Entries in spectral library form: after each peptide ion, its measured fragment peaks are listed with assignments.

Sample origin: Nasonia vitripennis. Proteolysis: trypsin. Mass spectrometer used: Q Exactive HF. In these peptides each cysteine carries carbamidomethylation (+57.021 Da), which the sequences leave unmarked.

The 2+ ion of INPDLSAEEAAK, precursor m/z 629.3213
BEGIN PEAKS
(110.071,104)
(129.102,359) (y1-H2O)
(133.061,72)
(136.075,293)
(147.113,204) (y1)
(157.133,84)
(175.119,147)
(183.112,264)
(185.092,107) (internal PD-CO)
(187.144,91)
(200.139,152) (a2)
(211.108,228) (b2-NH3)
(213.086,390) (internal PD)
(213.159,73)
(218.150,73) (y2)
(228.134,549) (b2)
(244.092,92)
(261.155,209)
(289.185,81) (y3)
(300.154,140)
(326.170,144) (internal PDL)
(395.191,87)
(417.245,127)
(423.185,72) (b4-NH3)
(495.301,121)
(515.755,877) (y10++)
(547.266,85) (y5)
(573.296,97)
(618.309,238) (y6)
(705.335,491) (y7)
(706.329,133)
(717.412,72)
(722.423,88)
(818.423,366) (y8)
(846.453,78)
(933.454,285) (y9)
(1012.509,80)
(1030.504,999) (y10)
(1074.564,90)
(1145.592,74)
END PEAKS
Conf.: very high